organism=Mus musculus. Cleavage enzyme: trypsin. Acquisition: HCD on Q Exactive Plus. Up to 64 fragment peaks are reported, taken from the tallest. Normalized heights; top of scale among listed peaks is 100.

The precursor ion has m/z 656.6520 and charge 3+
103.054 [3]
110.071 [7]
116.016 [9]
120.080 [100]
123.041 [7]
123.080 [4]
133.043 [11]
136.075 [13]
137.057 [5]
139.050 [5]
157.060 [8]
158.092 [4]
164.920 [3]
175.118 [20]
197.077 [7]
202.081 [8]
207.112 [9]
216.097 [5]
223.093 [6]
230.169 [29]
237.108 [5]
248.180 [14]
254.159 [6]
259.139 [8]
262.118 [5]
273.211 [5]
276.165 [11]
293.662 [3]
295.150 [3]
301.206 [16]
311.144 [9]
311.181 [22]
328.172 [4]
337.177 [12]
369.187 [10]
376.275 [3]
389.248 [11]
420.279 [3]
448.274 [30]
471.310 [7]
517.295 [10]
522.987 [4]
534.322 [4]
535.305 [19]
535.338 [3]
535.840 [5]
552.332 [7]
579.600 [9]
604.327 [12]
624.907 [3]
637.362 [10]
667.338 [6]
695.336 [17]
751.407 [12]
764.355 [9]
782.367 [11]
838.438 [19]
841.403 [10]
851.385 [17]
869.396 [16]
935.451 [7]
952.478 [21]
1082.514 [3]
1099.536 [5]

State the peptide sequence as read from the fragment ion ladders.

The neutral mass of the precursor (m/z 656.6520, 3+) is 1966.934 Da.

The y-ion series, read from the C-terminus, with a start of 19.018 (water plus a proton):
y1 175.118: +156.100 = R
y2 276.165: +101.047 = T
y3 389.248: +113.083 = L/I
y5 637.362: +248.114 = tentatively F + T, order unknown
y6 751.407: +114.045 = N
y7 838.438: +87.031 = S
y8 952.478: +114.040 = N
Remainder from the last y ion to MH+: 1015.46 = an unassigned stretch

From a start of one proton (1.007), the b ions read from the N-terminal end:
b1 301.206: +300.199 = A with the terminal +229.16
b2 448.274: +147.068 = F
b3 535.305: +87.031 = S
b4 695.336: +160.031 = C(+57.02)
b5 782.367: +87.031 = S
b6 869.396: +87.029 = S

Across the two ladders, b 869.396 to the complement of y 952.478: 147.07 = F

Sequence with mass gaps: [+229.1629]-AFSC[+57.0215]SSFNSN<gap 248.114>LTR. Read L as L or I.

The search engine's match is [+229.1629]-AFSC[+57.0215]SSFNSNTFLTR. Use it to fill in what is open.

The gap of 248.114 is TF, calculated 248.116.
Whole peptide: calculated 1966.941 Da, measured 1966.934.

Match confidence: almost certain
Ion assignments:
| m/z | ion |
|---|---|
| 175.118 | y1 |
| 276.165 | y2 |
| 389.248 | y3 |
| 637.362 | y5 |
| 751.407 | y6 |
| 838.438 | y7 |
| 952.478 | y8 |
| 301.206 | b1 |
| 448.274 | b2 |
| 535.305 | b3 |
| 695.336 | b4 |
| 782.367 | b5 |
| 869.396 | b6 |
| 158.092 | y1-NH3 |
| 259.139 | y2-NH3 |
| 935.451 | y8-NH3 |
| 1082.514 | y9-NH3 |
| 517.295 | b3-H2O |
| 764.355 | b5-H2O |
| 851.385 | b6-H2O |
| 273.211 | a1 |
| 420.279 | a2 |
| 667.338 | a4 |
| 841.403 | a6 |
| 202.081 | int. NS |
| 216.097 | int. NT |
| 262.118 | int. FN |
| 120.080 | F immonium |
| 133.043 | C(cam) immonium |
| 230.169 | cleaved tag |